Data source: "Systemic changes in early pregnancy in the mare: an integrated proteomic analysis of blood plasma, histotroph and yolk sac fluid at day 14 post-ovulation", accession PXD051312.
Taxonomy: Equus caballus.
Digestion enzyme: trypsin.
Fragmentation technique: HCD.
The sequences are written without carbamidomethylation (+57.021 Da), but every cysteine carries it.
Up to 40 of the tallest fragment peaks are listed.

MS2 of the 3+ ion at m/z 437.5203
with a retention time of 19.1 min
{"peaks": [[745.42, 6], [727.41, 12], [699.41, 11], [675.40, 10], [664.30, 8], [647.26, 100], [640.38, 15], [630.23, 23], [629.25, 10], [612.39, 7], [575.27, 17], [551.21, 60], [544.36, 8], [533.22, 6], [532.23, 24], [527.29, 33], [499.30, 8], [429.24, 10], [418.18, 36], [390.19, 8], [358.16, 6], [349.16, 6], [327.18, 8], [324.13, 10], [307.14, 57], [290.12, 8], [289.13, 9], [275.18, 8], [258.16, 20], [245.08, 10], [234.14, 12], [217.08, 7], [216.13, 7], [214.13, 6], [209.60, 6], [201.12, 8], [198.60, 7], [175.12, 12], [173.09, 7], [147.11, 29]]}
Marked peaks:
b5	647.26
y4	551.21
y2	307.14
y1	147.11
b4	532.23
b5-NH3	630.23
b2	258.16
DE internal	245.08
b5²⁺	324.13
b5-H2O	629.25
y2-H2O	289.13
a3	390.19
y2-NH3	290.12
y5	664.30
DE-CO internal	217.08
b3²⁺	209.60
IDE internal	358.16
Sequence: RTCNDIDECK [0.99]
Formula: C49H83N17O21S2; Calculated monoisotopic mass: 1309.5391 Da; Mass error: -0.0 ppm; Matched intensity: 61%; Cleavages seen: 7 of 9; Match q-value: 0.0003; Protein: Low-density lipoprotein receptor-related protein 2 (LRP2, F6ZGI6); Location: 3154-3163; Protein's organism: Equus caballus; Measured neutral mass: 1309.539 Da